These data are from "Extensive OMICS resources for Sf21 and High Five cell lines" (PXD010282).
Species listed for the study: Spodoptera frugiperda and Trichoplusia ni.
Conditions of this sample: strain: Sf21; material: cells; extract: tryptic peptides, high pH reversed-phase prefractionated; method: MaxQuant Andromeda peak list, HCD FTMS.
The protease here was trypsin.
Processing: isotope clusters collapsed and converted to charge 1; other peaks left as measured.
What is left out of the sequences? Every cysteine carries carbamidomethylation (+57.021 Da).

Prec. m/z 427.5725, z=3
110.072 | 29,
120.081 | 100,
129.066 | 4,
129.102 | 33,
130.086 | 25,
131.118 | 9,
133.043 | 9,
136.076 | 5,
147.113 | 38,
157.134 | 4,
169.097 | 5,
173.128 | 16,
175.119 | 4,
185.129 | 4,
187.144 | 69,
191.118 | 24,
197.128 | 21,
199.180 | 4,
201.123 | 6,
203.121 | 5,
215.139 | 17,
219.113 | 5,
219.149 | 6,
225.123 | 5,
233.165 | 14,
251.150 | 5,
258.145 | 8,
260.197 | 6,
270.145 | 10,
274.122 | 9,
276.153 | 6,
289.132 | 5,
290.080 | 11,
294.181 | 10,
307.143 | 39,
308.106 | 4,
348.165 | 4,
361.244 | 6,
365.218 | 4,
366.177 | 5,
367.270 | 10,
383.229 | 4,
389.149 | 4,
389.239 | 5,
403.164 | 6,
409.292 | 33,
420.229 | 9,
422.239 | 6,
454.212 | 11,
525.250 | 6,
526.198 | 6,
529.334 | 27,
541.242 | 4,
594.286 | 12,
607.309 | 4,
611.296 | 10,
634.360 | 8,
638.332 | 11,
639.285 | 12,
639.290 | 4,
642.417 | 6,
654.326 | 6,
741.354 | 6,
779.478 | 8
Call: LCEVHLPATLK (confidence 99%)
Calculated monoisotopic mass: 1279.6958 Da; Share of listed intensity explained: 30%
Marked peaks:
imm H	110.072
y1-H2O	129.102
y1-NH3	130.086
imm C(cam)	133.043
y1	147.113
y2	260.197
int. PAT	270.145
b2	274.122
int. EVH-H2O	348.165
y3	361.244
int. EVH	366.177
int. LPAT	383.229
int. CEV	389.149
b3	403.164
y5	529.334
a5	611.296
b5	639.290
y6	642.417
y7	779.478